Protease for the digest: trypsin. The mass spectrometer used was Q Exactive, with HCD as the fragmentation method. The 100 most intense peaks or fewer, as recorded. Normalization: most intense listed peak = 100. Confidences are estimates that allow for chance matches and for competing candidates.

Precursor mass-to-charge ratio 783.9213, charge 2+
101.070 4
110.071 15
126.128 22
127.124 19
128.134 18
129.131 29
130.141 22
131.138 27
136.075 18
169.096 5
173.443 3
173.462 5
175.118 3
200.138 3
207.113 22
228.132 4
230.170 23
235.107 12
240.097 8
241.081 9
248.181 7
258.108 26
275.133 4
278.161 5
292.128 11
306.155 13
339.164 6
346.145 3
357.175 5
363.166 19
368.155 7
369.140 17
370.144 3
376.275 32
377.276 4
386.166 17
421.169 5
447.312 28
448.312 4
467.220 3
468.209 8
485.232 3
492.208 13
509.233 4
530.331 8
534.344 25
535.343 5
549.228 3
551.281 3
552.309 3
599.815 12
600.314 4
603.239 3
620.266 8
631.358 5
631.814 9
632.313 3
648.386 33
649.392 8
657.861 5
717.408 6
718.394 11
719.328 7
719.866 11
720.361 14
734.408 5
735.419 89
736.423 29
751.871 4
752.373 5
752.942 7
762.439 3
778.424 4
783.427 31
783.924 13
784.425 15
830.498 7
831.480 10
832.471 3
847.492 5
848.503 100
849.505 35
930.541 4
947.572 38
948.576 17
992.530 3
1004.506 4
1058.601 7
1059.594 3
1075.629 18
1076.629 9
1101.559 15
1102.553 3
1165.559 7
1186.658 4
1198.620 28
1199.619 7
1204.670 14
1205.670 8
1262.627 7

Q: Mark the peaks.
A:
* 101.070 = immonium Q
* 126.128 = tag reporter
* 127.124 = tag reporter
* 128.134 = tag reporter
* 129.131 = tag reporter
* 130.141 = tag reporter
* 131.138 = tag reporter
* 136.075 = immonium Y
* 200.138 = int QV-CO
* 207.113 = a2
* 228.132 = int QV
* 230.170 = tag ion
* 235.107 = b2
* 240.097 = int QE-H2O
* 258.108 = int QE
* 292.128 = int YQ
* 339.164 = int EQV-H2O
* 357.175 = int EQV
* 363.166 = b3
* 368.155 = int QEQ-H2O
* 376.275 = y1
* 377.276 = y1 isotope
* 386.166 = int QEQ
* 421.169 = int YQE
* 447.312 = y2
* 448.312 = y2 isotope
* 485.232 = int QEQV
* 492.208 = b4
* 534.344 = y3
* 535.343 = y3 isotope
* 549.228 = int YQEQ
* 603.239 = b5-NH3
* 620.266 = b5
* 631.358 = y4-NH3
* 648.386 = y4
* 649.392 = y4 isotope
* 657.861 = y10-H2O 2+
* 717.408 = y5-H2O
* 718.394 = y5-NH3
* 719.328 = b6
* 735.419 = y5
* 736.423 = y5 isotope
* 830.498 = y6-H2O
* 831.480 = y6-NH3
* 848.503 = y6
* 849.505 = y6 isotope
* 930.541 = y7-NH3
* 947.572 = y7
* 948.576 = y7 isotope
* 1058.601 = y8-NH3
* 1075.629 = y8
* 1076.629 = y8 isotope
* 1186.658 = y9-H2O
* 1204.670 = y9
* 1205.670 = y9 isotope

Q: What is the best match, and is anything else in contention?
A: AYQEQVLSNSAK(tmt)
Match probability: 99%

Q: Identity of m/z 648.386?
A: m/z 648.386 is due to y4, that is, the last 4 residues (NSAK), charge 1+.

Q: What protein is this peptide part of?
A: Serine hydroxymethyltransferase 1, mitochondrial (SHM1, Q9SZJ5), residues 354 to 365 (not unique: other genes encoding it, 2).